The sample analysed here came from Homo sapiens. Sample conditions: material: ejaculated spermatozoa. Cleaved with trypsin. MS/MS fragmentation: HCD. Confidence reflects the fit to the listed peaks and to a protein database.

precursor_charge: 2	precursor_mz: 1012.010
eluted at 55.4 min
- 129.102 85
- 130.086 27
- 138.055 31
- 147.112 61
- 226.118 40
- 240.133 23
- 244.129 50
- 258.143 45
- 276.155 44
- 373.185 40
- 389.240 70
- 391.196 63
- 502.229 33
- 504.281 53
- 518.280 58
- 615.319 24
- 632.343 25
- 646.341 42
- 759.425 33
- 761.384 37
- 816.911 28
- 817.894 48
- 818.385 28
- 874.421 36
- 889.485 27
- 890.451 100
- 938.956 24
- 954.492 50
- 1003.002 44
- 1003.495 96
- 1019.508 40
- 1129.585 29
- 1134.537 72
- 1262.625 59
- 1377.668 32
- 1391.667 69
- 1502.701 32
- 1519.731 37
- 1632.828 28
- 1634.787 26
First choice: DKFLQEKDEMLQELEK, 99%
Modified residues: none; Backbone bonds with an ion: 15 of 15; From protein: Polyamine-modulated factor 1-binding protein 1 (PMFBP1, Q8TBY8); Location: 400-415; Neutral mass: 2022.005 Da
Peak labels:
y1-H2O	129.102
y1-NH3	130.086
y1	147.112
b2-H2O	226.118
b2	244.129
y2-H2O	258.143
y2	276.155
b3-H2O	373.185
y3	389.240
b3	391.196
internal EMLQ	502.229
b4	504.281
y4	518.280
b5-NH3	615.319
b5	632.343
y5	646.341
y6	759.425
b6	761.384
y13(2+)	816.911
b13(2+)	817.894
b14(2+)	874.421
b7	889.485
y7	890.451
b15(2+)	938.956
y15(2+)	954.492
prec-H2O(2+)	1003.002
prec-NH3(2+)	1003.495
y8	1019.508
y9	1134.537
y10	1262.625
b11	1377.668
y11	1391.667
y12-NH3	1502.701
y12	1519.731
y13	1632.828
b13	1634.787